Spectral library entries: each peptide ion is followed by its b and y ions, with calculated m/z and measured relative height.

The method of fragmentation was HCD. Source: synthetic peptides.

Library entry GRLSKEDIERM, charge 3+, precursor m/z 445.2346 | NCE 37
150.058 : 8 y1+
214.130 : 40 b2+
271.674 : 11 b5++
306.159 : 37 y2+
336.195 : 31 b6++
393.709 : 20 b7++
414.246 : 60 b4+
435.202 : 69 y3+
542.341 : 59 b5+
548.286 : 94 y4+
663.313 : 100 y5+
671.383 : 19 b6+
786.410 : 14 b7+

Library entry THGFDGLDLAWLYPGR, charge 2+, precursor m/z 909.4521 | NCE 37
175.119 : 16 y1+
232.140 : 3 y2+
239.114 : 100 b2+
296.135 : 40 b3+
329.193 : 50 y3+
443.204 : 5 b4+
492.257 : 24 y4+
558.231 : 7 b5+
605.341 : 17 y5+
615.252 : 3 b6+
728.336 : 3 b7+
791.420 : 18 y6+
843.363 : 8 b8+
858.928 : 3 y15++
862.457 : 19 y7+
956.447 : 2 b9+
975.541 : 54 y8+
1027.484 : 7 b10+
1090.568 : 21 y9+
1203.652 : 5 y10+
1213.564 : 2 b11+
1260.674 : 44 y11+
1326.648 : 2 b12+
1375.700 : 19 y12+
1522.769 : 14 y13+
1579.790 : 53 y14+

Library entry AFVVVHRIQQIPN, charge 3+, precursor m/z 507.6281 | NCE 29
133.061 : 6 y1+
219.113 : 18 b2+
230.114 : 78 y2+
318.181 : 16 b3+
405.243 : 1 b7++
417.250 : 9 b4+
525.814 : 15 b9++
589.843 : 100 b10++
646.385 : 25 b11++
651.886 : 2 y11++
653.377 : 2 b6+
922.562 : 3 b8+
1050.621 : 3 b9+
1178.679 : 4 b10+

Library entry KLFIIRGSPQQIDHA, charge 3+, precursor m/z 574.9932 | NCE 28
227.114 : 17 y2+
228.116 : 1 y4++
242.186 : 7 b2+
342.141 : 9 y3+
386.266 : 1 b6++
389.255 : 2 b3+
404.701 : 3 y7++
455.225 : 3 y4+
458.292 : 2 b8++
502.339 : 1 b4+
506.819 : 1 b9++
554.778 : 1 y10++
570.848 : 3 b10++
583.283 : 2 y5+
611.320 : 9 y11++
615.423 : 1 b5+
634.877 : 5 b11++
667.862 : 16 y12++
691.419 : 2 b12++
711.342 : 1 y6+
741.397 : 100 y13++
748.933 : 13 b13++
797.939 : 59 y14++
808.395 : 3 y7+
817.462 : 1 b14++
915.577 : 1 b8+
952.448 : 1 y9+

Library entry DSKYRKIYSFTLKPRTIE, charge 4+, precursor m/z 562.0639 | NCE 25
148.060 : 30 y1+
203.066 : 6 b2+
261.145 : 5 y2+
308.177 : 16 y5++
372.224 : 4 y6++
389.714 : 3 b6++
446.256 : 12 b7++
518.293 : 5 y4+
527.788 : 6 b8++
544.303 : 16 b13+++
615.346 : 100 y5+
639.031 : 37 y15+++
650.326 : 6 b5+
662.370 : 5 b16+++
677.872 : 15 y11++
681.730 : 35 y16+++
695.362 : 23 b11++
700.065 : 20 b17+++
734.414 : 14 y12++
751.904 : 63 b12++
798.461 : 7 y13++